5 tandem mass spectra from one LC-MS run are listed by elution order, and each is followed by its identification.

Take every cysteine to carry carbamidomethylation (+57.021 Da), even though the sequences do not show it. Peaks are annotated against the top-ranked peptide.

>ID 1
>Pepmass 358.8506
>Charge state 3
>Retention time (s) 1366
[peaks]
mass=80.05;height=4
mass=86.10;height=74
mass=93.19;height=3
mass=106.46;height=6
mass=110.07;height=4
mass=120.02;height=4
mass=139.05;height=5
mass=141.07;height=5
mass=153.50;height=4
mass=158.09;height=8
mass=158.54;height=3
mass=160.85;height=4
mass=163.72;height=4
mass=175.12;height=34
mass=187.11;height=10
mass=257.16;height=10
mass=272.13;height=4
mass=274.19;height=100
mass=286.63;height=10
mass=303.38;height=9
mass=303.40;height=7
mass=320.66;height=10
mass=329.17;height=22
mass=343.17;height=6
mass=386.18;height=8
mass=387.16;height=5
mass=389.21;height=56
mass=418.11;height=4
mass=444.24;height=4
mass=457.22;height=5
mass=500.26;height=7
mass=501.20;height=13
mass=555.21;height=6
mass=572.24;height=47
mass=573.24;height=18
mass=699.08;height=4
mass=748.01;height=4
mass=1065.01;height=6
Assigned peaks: 175.12: y1 | 274.19: y2 | 389.21: y3 | 444.24: y7++ | 343.17: b3 | 457.22: b4 | 572.24: b5 | 286.63: b5++ | 158.09: y1-NH3 | 257.16: y2-NH3 | 555.21: b5-NH3 | 272.13: internal DR | 386.18: internal DRN | 501.20: internal DRND | 86.10: immonium L/I
Ranked matches:
1) ADRNDIDVR as its M+1 isotope 0.99
Modified residues: none
Share of listed intensity explained: 72%
Backbone bonds with an ion: 7 of 8
Protein match: F420-dependent methylenetetrahydromethanopterin dehydrogenase (mtd, Q6M099)
Taxon: Methanococcus maripaludis
Order not fixed by the main ion series: A1-D2

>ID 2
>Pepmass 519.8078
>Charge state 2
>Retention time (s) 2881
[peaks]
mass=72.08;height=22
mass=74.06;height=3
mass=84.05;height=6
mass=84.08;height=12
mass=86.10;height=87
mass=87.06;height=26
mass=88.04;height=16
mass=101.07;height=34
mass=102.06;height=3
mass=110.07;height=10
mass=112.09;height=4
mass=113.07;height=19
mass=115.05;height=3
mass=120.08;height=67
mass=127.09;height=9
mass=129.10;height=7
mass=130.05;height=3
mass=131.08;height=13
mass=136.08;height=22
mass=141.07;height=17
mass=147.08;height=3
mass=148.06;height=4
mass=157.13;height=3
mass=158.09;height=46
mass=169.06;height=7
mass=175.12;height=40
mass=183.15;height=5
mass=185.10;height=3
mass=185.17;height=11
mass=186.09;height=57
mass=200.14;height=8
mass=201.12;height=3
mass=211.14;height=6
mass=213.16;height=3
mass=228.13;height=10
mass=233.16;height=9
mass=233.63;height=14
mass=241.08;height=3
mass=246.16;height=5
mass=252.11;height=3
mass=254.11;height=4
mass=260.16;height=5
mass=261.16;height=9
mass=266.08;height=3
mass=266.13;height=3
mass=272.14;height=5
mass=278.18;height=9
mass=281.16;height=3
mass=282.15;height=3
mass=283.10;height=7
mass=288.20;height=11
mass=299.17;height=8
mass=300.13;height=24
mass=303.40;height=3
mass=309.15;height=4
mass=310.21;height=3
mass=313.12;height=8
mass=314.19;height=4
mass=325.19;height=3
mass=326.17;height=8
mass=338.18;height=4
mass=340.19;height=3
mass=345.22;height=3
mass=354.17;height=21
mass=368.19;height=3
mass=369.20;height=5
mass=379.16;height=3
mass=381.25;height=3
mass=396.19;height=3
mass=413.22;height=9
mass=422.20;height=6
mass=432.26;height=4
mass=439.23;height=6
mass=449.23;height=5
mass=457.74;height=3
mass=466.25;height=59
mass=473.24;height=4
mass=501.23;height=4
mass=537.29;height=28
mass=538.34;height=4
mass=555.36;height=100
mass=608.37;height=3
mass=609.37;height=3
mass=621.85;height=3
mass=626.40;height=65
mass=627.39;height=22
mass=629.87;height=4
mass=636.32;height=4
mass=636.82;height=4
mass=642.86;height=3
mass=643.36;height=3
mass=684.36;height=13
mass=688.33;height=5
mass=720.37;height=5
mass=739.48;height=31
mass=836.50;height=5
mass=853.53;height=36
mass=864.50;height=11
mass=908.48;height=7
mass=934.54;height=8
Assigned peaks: 175.12: y1 | 246.16: y2 | 345.22: y3 | 555.36: y5 | 278.18: y5++ | 626.40: y6 | 739.48: y7 | 853.53: y8 | 186.09: b2 | 300.13: b3 | 413.22: b4 | 864.50: b9 | 538.34: y5-NH3 | 609.37: y6-NH3 | 836.50: y8-NH3 | 169.06: b2-NH3 | 283.10: b3-NH3 | 396.19: b4-NH3 | 87.06: a1 | 158.09: a2 | 272.14: a3 | 183.15: internal PL-CO | 185.17: internal LV-CO | 200.14: internal NL-CO | 211.14: internal PL | 213.16: internal LV | 228.13: internal NL | 299.17: internal ANL | 310.21: internal PLV | 381.25: internal APLV | 72.08: immonium V | 86.10: immonium L/I | 112.09: immonium R-NH3
Ranked matches:
1) NANLAPLVAR 0.99
Modified residues: none
Mass error: +2.8 ppm
Share of listed intensity explained: 52%
Backbone bonds with an ion: 7 of 9
Protein match: Large ribosomal subunit protein uL1 (rpl1, Q6M0L0)
Taxon: Methanococcus maripaludis
Cleavage: one end was not made by the enzyme
Order not fixed by the main ion series: N1-A2, P6-L7

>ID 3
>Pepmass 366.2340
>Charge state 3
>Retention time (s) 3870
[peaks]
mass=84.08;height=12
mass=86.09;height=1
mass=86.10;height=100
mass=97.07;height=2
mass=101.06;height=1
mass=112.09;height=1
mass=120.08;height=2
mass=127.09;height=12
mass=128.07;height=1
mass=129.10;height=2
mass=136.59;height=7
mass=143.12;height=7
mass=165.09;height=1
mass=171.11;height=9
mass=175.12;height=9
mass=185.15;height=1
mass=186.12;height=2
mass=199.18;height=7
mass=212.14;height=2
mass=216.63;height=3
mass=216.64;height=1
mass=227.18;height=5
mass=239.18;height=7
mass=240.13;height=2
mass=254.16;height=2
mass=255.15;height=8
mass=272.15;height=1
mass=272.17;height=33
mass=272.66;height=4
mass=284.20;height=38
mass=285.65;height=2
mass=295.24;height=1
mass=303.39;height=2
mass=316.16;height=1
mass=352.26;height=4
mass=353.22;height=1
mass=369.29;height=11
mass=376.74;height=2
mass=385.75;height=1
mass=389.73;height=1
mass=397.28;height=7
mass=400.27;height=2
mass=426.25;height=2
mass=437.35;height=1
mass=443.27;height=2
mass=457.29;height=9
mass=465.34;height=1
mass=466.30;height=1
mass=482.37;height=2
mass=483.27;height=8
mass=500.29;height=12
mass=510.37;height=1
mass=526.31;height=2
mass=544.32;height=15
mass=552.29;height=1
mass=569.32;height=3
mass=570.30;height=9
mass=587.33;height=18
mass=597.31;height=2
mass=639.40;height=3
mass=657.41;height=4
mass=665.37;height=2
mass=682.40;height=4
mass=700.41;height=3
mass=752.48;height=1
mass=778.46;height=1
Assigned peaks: 175.12: y1 | 272.17: y2 | 136.59: y2++ | 443.27: y3 | 500.29: y4 | 587.33: y5 | 700.41: y6 | 171.11: b2 | 284.20: b3 | 397.28: b4 | 510.37: b5 | 254.16: y2-H2O | 255.15: y2-NH3 | 426.25: y3-NH3 | 483.27: y4-NH3 | 569.32: y5-H2O | 570.30: y5-NH3 | 285.65: y5-NH3++ | 682.40: y6-H2O | 143.12: a2 | 369.29: a4 | 482.37: a5 | 199.18: internal LL-CO | 227.18: internal LL | 316.16: internal SGK(carb) | 86.10: immonium L/I | 112.09: immonium R-NH3
Ranked matches:
1) LGLLLSGK(carb)PR 0.90
Modified residues: carbamylation on K8
Mass error: +3.4 ppm
Share of listed intensity explained: 73%
Backbone bonds with an ion: 8 of 9
Protein match: Large ribosomal subunit protein uL18 (rpl18, Q6LXD4)
Taxon: Methanococcus maripaludis
Order not fixed by the main ion series: L1-G2

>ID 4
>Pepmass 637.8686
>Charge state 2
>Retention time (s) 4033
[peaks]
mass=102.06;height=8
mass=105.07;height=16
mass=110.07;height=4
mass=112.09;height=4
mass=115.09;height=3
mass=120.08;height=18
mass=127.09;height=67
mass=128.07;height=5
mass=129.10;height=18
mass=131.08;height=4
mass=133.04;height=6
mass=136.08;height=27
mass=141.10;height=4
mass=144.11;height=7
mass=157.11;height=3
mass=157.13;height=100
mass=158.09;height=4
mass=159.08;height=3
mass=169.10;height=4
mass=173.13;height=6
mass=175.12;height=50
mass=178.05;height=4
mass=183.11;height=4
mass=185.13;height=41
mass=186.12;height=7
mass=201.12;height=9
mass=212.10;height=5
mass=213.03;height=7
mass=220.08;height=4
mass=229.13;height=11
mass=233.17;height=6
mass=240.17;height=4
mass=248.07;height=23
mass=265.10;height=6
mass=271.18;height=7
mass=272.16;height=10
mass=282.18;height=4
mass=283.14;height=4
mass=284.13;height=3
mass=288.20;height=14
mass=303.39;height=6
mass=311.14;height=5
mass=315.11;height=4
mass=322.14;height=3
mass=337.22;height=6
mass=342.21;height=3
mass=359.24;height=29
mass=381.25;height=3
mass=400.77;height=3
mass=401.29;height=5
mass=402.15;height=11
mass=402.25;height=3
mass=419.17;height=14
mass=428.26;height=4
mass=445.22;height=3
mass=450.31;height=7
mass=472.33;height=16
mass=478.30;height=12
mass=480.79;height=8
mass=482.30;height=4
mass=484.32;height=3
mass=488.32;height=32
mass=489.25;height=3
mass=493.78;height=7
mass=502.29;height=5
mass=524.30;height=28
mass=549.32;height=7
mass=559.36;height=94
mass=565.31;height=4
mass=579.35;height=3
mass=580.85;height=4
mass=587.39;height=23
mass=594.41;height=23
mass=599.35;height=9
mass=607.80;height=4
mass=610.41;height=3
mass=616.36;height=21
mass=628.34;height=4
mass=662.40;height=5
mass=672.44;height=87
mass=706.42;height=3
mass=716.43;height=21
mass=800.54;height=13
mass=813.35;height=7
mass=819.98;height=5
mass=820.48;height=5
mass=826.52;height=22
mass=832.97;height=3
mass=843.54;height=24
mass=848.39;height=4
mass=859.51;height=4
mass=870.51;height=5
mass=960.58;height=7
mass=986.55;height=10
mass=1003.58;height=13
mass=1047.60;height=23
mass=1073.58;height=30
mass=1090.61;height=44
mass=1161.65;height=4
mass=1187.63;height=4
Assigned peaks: 175.12: y1 | 288.20: y2 | 359.24: y3 | 472.33: y4 | 559.36: y5 | 672.44: y6 | 843.54: y7 | 1003.58: y8 | 502.29: y8++ | 1090.61: y9 | 185.13: b2 | 272.16: b3 | 157.11: y1-H2O | 158.09: y1-NH3 | 271.18: y2-NH3 | 342.21: y3-NH3 | 826.52: y7-NH3 | 986.55: y8-NH3 | 493.78: y8-NH3++ | 1073.58: y9-NH3 | 157.13: a2 | 173.13: internal IS-CO | 183.11: internal IS-H2O | 201.12: internal IS | 220.08: internal SC-CO | 248.07: internal SC | 419.17: internal SCK(carb) | 445.22: internal CK(carb)I | 112.09: immonium R-NH3 | 133.04: immonium C(cam)
Ranked matches:
1) AISCK(carb)ISIAIR 0.90
Modified residues: carbamylation on K5
Mass error: +3.9 ppm
Share of listed intensity explained: 53%
Backbone bonds with an ion: 9 of 10
Order not fixed by the main ion series: A1-I2

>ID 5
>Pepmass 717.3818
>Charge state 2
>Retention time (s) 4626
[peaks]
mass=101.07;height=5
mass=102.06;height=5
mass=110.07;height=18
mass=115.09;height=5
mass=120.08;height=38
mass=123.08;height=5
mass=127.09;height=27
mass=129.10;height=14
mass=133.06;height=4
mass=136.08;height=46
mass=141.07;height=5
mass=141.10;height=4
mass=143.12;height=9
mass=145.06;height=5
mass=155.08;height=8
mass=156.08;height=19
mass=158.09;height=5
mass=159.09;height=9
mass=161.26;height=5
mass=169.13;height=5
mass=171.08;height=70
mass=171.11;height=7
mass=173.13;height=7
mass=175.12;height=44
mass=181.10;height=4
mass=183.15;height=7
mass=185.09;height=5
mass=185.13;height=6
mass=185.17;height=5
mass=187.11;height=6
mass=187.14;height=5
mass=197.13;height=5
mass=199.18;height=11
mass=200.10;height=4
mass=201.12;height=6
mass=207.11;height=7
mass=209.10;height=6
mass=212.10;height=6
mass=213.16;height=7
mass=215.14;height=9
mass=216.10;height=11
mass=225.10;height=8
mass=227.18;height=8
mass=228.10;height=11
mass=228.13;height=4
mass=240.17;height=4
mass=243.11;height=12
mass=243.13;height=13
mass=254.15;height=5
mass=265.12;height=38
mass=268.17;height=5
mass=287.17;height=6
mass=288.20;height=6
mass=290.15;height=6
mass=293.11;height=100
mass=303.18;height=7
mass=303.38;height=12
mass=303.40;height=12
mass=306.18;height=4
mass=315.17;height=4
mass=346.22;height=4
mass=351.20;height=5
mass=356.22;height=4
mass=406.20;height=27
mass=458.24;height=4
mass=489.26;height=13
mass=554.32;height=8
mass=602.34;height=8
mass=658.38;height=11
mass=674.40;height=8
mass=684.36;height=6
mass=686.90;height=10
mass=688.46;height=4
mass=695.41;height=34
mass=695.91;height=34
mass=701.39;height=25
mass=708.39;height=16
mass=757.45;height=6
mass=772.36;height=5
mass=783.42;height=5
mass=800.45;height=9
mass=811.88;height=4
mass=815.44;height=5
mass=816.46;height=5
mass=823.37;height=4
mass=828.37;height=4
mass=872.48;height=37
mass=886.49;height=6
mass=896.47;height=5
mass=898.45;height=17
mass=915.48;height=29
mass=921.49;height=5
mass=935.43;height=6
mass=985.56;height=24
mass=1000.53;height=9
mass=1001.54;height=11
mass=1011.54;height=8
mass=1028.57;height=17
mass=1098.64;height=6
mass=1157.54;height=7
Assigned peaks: 175.12: y1 | 346.22: y2 | 554.32: y4 | 701.39: y5 | 351.20: y5++ | 800.45: y6 | 915.48: y7 | 458.24: y7++ | 1028.57: y8 | 293.11: b2 | 406.20: b3 | 158.09: y1-NH3 | 684.36: y5-NH3 | 783.42: y6-NH3 | 898.45: y7-NH3 | 1011.54: y8-NH3 | 265.12: a2 | 356.22: internal EIL | 102.06: immonium E | 110.07: immonium H | 120.08: immonium F | 136.08: immonium Y
Ranked matches:
1) YEILDVFAHK(carb)R 0.90
Modified residues: carbamylation on K10
Mass error: +1.9 ppm
Share of listed intensity explained: 39%
Backbone bonds with an ion: 8 of 10
Protein match: Fructose-1,6-bisphosphate aldolase/phosphatase (fbp, A0A2L1C9W3)
Taxon: Methanococcus maripaludis
Order not fixed by the main ion series: Y1-E2, A8-H9

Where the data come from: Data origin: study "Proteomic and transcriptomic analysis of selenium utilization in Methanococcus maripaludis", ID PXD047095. The sample comes from Methanococcus maripaludis. Recorded for this sample: strain: JJ (DSM 2067); genome: CP026606; material: cells; medium: McSe medium. The proteins underwent trypsin digestion. Instrument: Q Exactive, HCD.